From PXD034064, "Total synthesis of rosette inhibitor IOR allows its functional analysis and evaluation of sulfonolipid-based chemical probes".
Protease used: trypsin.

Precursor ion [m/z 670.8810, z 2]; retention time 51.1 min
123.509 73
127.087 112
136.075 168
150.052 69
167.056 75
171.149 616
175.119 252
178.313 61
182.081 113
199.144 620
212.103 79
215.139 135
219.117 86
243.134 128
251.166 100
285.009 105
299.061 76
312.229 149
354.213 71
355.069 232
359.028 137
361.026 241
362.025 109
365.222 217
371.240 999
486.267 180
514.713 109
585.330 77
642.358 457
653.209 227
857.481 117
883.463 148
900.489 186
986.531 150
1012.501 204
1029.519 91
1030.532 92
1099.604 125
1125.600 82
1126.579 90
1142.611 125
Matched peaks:
* 371.240 = y3
* 199.144 = b2
* 171.149 = a2
* 642.358 = y6
* 175.119 = y1
* 1012.501 = y9-NH3
* 900.489 = y8
* 486.267 = y4
* 312.229 = b3
* 883.463 = y8-NH3
* 215.139 = internal-LE-CO
* 243.134 = internal-LE
* 1142.611 = y10
* 1125.600 = y10-NH3
* 585.330 = y5
* 354.213 = y3-NH3
Proposed sequence: VVLESK(carb)GVDPVR
Posterior probability: 90%
Theoretical neutral mass: 1339.7460 Da
Error: +1.1 ppm
Explained intensity: 59%
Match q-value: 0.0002
Source protein: Uncharacterized protein (PTSG_10392, F2UR63)
Residues: 2434-2445
Precursor neutral mass: 1339.747 Da
Stretches of unproven order: S5-K6, P10-V11